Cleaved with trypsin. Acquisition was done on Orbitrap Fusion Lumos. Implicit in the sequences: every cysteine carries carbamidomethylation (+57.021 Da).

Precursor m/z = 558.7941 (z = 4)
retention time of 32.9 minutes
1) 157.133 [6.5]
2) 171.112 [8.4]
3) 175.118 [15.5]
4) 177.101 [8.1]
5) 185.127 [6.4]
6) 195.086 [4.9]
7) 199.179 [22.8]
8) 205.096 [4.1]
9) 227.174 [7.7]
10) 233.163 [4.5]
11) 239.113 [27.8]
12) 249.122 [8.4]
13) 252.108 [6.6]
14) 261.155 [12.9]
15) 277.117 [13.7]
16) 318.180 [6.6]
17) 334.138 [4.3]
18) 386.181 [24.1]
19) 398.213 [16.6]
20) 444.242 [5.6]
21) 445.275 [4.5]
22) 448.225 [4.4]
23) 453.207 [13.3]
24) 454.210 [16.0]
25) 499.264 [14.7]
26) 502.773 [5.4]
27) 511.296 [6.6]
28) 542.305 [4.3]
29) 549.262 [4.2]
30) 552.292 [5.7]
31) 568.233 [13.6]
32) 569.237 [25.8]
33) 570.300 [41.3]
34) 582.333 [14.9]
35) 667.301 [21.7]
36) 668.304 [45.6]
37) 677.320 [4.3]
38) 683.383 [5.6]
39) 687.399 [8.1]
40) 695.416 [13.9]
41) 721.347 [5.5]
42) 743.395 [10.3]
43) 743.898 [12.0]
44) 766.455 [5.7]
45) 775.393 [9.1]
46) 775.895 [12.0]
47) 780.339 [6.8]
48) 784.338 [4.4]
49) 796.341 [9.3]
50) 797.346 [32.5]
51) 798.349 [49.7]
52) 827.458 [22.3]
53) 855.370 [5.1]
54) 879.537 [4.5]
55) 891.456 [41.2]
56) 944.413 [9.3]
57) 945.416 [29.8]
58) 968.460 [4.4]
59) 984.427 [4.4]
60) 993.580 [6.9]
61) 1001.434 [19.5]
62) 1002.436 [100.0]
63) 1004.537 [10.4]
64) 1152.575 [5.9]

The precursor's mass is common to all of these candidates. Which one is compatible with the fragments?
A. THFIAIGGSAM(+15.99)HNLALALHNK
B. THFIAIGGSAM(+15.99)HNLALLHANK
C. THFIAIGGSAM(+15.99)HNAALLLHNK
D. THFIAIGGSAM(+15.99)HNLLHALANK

Answer: A (THFIAIGGSAM(+15.99)HNLALALHNK).

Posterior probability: 99%
Identified fragments: 570.300 -> b5+, 239.113 -> b2+, 386.181 -> b3+, 398.213 -> y3+, 582.333 -> y5+, 499.264 -> b4+, 695.416 -> y6+, 261.155 -> y2+, 775.895 -> y15++ 13C, 743.898 -> y15-CH4SO++ 13C, 743.395 -> y15-CH4SO++, 775.393 -> y15++, 993.580 -> y9+, 511.296 -> y4+, 766.455 -> y7+, 552.292 -> b5-H2O+, 683.383 -> b6+, 879.537 -> y8+, 677.320 -> b13++, 542.305 -> a5+
Probable second peptide in the scan: ILGM(+15.99)ELANLK/2 at m/z 559.31, with 227.174 -> b2+, 445.275 -> y4+, 687.399 -> y6+, 891.456 -> y8+, 1004.537 -> y9+